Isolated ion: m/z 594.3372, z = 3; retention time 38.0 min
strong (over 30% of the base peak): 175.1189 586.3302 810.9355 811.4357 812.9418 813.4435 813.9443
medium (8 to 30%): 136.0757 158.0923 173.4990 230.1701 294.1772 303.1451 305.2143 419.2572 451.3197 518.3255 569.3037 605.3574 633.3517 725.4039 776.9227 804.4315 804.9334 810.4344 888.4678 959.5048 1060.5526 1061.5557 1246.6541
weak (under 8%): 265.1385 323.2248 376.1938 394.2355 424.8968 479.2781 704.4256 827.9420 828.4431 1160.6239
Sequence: (+304.21)-NVSVTAYRPLGGSR (prob. 99%)
Mass error: -1.0 ppm; Matched intensity: 40%; Bond coverage: 7 of 13; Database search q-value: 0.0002; Neutral mass: 1779.990 Da; Residues the ladder does not order: T5-R8, P9-L10, G11-S13
Matched peaks:
136.08 immonium Y
158.09 y(1)-NH3
175.12 y(1)
305.21 whole tag
376.19 y(4)
419.26 b(1)
518.33 b(2)
569.30 y(6)-NH3
586.33 y(6)
605.36 b(3)
704.43 b(4)
725.40 y(7)-NH3
888.47 y(8)-NH3
959.50 y(9)-NH3
1060.55 y(10)-NH3
1061.56 y(10)-NH3 isotope
1246.65 y(12)-NH3

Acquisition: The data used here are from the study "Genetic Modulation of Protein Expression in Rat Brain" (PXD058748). The sample comes from Rattus norvegicus. Recorded for this sample: material: whole brain. Peptides were produced with trypsin as the protease. Measured on Orbitrap Fusion (HCD).